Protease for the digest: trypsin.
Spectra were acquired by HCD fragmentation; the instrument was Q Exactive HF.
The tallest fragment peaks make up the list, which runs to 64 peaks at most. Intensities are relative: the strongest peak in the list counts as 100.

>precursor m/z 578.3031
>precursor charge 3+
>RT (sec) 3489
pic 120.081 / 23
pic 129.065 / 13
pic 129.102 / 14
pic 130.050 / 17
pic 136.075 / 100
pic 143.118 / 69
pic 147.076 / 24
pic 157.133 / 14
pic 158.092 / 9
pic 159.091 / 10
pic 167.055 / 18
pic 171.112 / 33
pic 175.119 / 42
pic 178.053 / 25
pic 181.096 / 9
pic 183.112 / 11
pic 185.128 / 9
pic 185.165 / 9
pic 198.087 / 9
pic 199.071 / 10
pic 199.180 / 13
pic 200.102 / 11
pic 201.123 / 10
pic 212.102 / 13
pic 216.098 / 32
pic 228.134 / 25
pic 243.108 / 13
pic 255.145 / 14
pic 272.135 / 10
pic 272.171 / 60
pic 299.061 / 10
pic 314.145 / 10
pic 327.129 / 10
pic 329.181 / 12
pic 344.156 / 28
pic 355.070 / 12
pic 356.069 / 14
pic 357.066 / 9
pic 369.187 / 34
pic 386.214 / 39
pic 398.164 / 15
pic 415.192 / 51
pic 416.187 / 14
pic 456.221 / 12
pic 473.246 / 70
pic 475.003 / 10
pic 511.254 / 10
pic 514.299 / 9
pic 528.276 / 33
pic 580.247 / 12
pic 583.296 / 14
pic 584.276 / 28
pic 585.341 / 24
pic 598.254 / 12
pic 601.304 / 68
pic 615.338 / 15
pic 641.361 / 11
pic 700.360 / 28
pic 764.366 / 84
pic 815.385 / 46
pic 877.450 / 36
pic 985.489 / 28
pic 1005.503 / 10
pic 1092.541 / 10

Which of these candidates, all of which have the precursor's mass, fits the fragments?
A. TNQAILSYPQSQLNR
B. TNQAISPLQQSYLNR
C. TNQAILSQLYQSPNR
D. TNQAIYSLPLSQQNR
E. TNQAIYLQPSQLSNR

Best fit: C
Matched b and y ions per candidate: 8 for A, 5 for B, 13 for C, 5 for D and 5 for E.

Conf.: very high
Ions assigned:
* 175.119 = y1
* 386.214 = y3
* 473.246 = y4
* 601.304 = y5
* 764.366 = y6
* 877.450 = y7
* 1005.503 = y8
* 1092.541 = y9
* 216.098 = b2
* 344.156 = b3
* 415.192 = b4
* 528.276 = b5
* 641.361 = b6
* 158.092 = y1-NH3
* 272.135 = y2-NH3
* 369.187 = y3-NH3
* 456.221 = y4-NH3
* 583.296 = y5-H2O
* 584.276 = y5-NH3
* 198.087 = b2-H2O
* 199.071 = b2-NH3
* 327.129 = b3-NH3
* 398.164 = b4-NH3
* 511.254 = b5-NH3
* 157.133 = int AI-CO
* 183.112 = int LS-H2O
* 185.128 = int AI
* 200.102 = int QA
* 201.123 = int LS
* 212.102 = int PN
* 243.108 = int NQ
* 314.145 = int NQA
* 329.181 = int LSQ
* 136.075 = Y immonium